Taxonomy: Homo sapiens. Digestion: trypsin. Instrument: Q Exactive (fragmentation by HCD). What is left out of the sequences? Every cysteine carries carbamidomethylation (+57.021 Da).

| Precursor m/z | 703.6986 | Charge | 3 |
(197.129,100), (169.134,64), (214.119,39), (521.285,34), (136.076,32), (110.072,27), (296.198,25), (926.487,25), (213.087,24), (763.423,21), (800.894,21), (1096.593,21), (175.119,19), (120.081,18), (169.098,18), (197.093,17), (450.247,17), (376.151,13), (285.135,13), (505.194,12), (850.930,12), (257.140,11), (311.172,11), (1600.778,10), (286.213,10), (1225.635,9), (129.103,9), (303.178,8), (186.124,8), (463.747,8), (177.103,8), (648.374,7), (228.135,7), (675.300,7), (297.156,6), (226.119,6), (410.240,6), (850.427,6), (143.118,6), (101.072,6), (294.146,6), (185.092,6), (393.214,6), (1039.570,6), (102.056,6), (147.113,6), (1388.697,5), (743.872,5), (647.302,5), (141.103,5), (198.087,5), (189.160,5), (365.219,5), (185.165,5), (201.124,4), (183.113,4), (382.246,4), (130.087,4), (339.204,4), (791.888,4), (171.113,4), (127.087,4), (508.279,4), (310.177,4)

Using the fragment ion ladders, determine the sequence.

Neutral mass 2108.074 Da (precursor m/z 703.6986, 3+).

Reading from the C-terminal end, the y series starts at water plus a proton (19.018):
y1 175.119: +156.101 = R
y2 303.178: +128.059 = Q
y3 450.247: +147.069 = F
y4 521.285: +71.038 = A
y 763.423: +242.138 = possibly E + L/I, or K + N (order not shown)
y 926.487: +163.064 = Y
y 1039.570: +113.083 = L/I
y 1096.593: +57.023 = G
y 1225.635: +129.042 = E
y 1388.697: +163.062 = Y
y 1600.778: +212.081 = possibly D + P (order not shown)
Final y -> MH+: 508.30 = unidentified residues

The b ions, taken from the N-terminus, build up from a proton (1.007):
b2 214.119: +213.112 = possibly G + R, or N + V (order not shown)
b3 311.172: +97.053 = P
b4 410.240: +99.068 = V

From b 410.240, y 1600.778 and the neutral mass: 99.07 = V

Partial sequence: [gap 213.112]PVV[gap 212.081]YEGLY[gap 242.138]AFQR. Read L as L or I.

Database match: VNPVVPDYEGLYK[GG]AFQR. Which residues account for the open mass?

VN weighs 213.111, for the gap of 213.112.
PD weighs 212.080, for the gap of 212.081.
K[GG] weighs 242.138, for the gap of 242.138.
Whole peptide: calculated 2108.069 Da, measured 2108.074.

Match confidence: confident, 99%
What each peak is: 175.119: y1, 303.178: y2, 450.247: y3, 521.285: y4, 763.423: y5, 926.487: y6, 463.747: y6^2+, 1039.570: y7, 1096.593: y8, 1225.635: y9, 1388.697: y10, 1600.778: y12, 800.894: y12^2+, 850.427: y13^2+, 214.119: b2, 311.172: b3, 410.240: b4, 791.888: y12-H2O^2+, 197.093: b2-NH3, 294.146: b3-NH3, 393.214: b4-NH3, 186.124: a2, 382.246: a4, 143.118: GL-CO internal, 169.134: PV-CO internal, 171.113: GL internal, 185.092: PD-CO internal, 197.129: PV internal, 213.087: PD internal, 296.198: PVV internal, 376.151: PDY internal, 505.194: PDYE internal, 508.279: PVVPD internal, 675.300: PDYEGL internal, 101.072: imm. Q, 102.056: imm. E, 120.081: imm. F, 136.076: imm. Y, 850.930: y13^2+ 13C